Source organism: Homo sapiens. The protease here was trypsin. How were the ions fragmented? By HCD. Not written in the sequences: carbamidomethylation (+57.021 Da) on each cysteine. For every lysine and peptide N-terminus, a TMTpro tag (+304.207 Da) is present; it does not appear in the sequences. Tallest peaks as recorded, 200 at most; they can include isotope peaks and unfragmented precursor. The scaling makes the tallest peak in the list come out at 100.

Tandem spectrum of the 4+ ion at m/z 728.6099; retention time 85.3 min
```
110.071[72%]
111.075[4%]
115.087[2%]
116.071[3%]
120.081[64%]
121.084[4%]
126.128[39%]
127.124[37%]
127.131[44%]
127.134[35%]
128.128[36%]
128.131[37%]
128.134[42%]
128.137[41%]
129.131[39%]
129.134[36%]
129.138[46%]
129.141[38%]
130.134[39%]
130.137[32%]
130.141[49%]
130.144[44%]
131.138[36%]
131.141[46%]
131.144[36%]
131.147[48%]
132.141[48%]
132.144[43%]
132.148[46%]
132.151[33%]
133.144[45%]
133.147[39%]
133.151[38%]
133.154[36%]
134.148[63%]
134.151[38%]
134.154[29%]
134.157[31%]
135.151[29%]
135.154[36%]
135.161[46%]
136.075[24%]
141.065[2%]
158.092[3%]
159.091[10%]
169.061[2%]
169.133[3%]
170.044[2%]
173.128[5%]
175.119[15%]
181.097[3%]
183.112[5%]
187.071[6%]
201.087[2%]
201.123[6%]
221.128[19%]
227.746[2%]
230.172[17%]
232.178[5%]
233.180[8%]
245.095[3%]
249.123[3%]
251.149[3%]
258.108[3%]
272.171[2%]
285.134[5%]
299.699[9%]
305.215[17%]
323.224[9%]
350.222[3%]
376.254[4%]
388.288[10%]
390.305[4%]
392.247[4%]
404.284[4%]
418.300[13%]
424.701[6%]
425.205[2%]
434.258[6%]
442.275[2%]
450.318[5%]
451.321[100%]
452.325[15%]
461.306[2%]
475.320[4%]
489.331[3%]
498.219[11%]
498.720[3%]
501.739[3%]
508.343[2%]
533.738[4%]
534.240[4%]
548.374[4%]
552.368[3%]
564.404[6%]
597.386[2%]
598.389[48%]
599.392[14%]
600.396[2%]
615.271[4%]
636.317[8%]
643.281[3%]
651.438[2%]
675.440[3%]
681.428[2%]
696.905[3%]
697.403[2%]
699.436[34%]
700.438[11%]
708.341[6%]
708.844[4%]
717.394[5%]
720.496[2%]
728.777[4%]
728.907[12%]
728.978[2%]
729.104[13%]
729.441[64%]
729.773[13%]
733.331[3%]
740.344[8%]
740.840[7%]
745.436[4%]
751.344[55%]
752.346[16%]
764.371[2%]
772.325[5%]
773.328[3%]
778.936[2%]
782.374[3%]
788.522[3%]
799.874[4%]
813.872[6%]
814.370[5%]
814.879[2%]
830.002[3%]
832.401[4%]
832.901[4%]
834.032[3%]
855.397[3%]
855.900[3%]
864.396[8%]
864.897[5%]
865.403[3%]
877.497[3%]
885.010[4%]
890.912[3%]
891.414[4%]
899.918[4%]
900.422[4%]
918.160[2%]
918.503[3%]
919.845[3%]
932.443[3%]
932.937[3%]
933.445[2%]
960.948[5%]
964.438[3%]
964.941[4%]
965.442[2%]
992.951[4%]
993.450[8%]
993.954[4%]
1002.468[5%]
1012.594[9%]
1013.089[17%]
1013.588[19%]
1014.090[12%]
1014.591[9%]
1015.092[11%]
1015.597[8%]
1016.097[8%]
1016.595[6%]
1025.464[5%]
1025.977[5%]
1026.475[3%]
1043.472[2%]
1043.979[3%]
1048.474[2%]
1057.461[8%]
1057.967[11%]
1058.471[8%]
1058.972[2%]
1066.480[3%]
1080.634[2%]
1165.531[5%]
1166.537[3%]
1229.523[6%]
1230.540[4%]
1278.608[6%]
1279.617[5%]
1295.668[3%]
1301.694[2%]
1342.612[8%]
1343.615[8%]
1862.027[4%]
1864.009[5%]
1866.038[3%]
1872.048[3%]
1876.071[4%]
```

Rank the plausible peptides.
ESDDPM(ox)AYIHFTAEGEVTFK (prob. 0.99)

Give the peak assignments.
451.321 is y1, 598.389 is y2, 299.699 is y2^2, 699.436 is y3, 350.222 is y3^2, 434.258 is b1, 636.317 is b3, 751.344 is b4, 1066.480 is b7, 1229.523 is b8, 1342.612 is b9, 740.344 is b10^2, 813.872 is b11^2, 864.396 is b12^2, 899.918 is b13^2, 964.438 is b14^2, 992.951 is b15^2, 1057.461 is b16^2, 681.428 is y3-18, 733.331 is b4-18, 1002.468 is b7-64, 1165.531 is b8-64, 855.397 is b12-18^2, 890.912 is b13-18^2, 169.061 is internal-EG-18, 173.128 is internal-VT-28, 183.112 is internal-VT-18, 187.071 is internal-EG, 201.087 is internal-AE, 201.123 is internal-VT, 221.128 is internal-FT-28, 245.095 is internal-PM(ox), 249.123 is internal-FT, 251.149 is internal-IH, 258.108 is internal-AEG, 285.134 is internal-HF, 110.071 is imm H, 120.081 is imm F, 136.075 is imm Y, 305.215 is tag ion, 126.128 is tag reporter, 127.124 is tag reporter, 127.131 is tag reporter, 127.134 is tag reporter, 128.128 is tag reporter, 128.131 is tag reporter, 128.134 is tag reporter, 128.137 is tag reporter, 129.131 is tag reporter, 129.134 is tag reporter, 129.138 is tag reporter, 129.141 is tag reporter, 130.134 is tag reporter, 130.137 is tag reporter, 130.141 is tag reporter, 130.144 is tag reporter, 131.138 is tag reporter, 131.141 is tag reporter, 131.144 is tag reporter, 131.147 is tag reporter, 132.141 is tag reporter, 132.144 is tag reporter, 132.148 is tag reporter, 132.151 is tag reporter, 133.144 is tag reporter, 133.147 is tag reporter, 133.151 is tag reporter, 133.154 is tag reporter, 134.148 is tag reporter, 134.151 is tag reporter, 134.154 is tag reporter, 134.157 is tag reporter, 135.151 is tag reporter, 135.154 is tag reporter, 135.161 is tag reporter, 111.075 is imm H isotope, 121.084 is imm F isotope, 452.325 is y1 isotope, 599.392 is y2 isotope, 600.396 is y2 2nd isotope, 700.438 is y3 isotope, 740.840 is b10^2 isotope, 752.346 is b4 isotope, 814.370 is b11^2 isotope, 855.900 is b12-18^2 isotope, 864.897 is b12^2 isotope, 865.403 is b12^2 2nd isotope, 891.414 is b13-18^2 isotope, 900.422 is b13^2 isotope, 964.941 is b14^2 isotope, 965.442 is b14^2 2nd isotope, 993.450 is b15^2 isotope, 993.954 is b15^2 2nd isotope, 1057.967 is b16^2 isotope, 1058.471 is b16^2 2nd isotope, 1058.972 is b16^2 3rd isotope, 1166.537 is b8-64 isotope, 1343.615 is b9 isotope

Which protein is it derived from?
Endoplasmin (HSP90B1, P14625), residues 365 to 384.

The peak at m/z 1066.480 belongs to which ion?
Peak at m/z 1066.480, assigned b7: the first 7 residues (ESDDPMA), charge 1+.